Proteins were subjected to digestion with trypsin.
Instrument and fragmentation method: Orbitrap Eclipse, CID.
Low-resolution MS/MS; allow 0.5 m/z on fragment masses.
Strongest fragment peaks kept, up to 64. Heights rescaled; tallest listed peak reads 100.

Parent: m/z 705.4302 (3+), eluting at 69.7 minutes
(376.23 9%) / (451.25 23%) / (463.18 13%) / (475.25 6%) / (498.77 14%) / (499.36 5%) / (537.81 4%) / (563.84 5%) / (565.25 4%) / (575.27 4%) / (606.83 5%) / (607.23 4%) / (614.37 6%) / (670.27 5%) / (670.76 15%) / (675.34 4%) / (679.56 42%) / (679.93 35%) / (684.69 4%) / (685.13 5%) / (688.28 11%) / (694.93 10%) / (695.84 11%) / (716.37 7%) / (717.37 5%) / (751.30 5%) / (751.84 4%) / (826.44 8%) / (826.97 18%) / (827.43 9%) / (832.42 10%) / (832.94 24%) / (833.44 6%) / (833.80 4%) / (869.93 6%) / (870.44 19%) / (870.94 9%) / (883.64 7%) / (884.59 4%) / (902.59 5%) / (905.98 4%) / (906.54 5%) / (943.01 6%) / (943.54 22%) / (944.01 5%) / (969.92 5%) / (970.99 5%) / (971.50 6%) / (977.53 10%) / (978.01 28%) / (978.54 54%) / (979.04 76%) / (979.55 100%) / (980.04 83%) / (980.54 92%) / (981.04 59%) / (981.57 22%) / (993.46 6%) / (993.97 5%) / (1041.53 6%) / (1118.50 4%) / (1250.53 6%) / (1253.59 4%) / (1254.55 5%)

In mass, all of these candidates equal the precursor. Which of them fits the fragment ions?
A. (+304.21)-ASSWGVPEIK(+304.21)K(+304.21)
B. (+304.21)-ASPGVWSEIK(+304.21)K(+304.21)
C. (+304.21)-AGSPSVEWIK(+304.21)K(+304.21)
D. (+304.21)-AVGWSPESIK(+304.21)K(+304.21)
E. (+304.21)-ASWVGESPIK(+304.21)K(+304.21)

Which one? B, (+304.21)-ASPGVWSEIK(+304.21)K(+304.21). Matched b and y ions stand at 10 for A, 13 for B, 7 for C, 10 for D and 9 for E.

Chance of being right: 0.99
Peaks accounted for:
  376.23 b(1)
  451.25 y(1)
  463.18 b(2)
  498.77 y(3)^2
  606.83 y(5)^2
  716.37 b(5)
  826.97 y(9)^2
  832.94 b(10)^2
  870.44 y(10)^2
  883.64 y(2)
  884.59 y(2) iso1
  902.59 b(6)
  971.50 b(7)-18
  978.54 y(3)-18
  979.55 y(3)-17
  1118.50 b(8)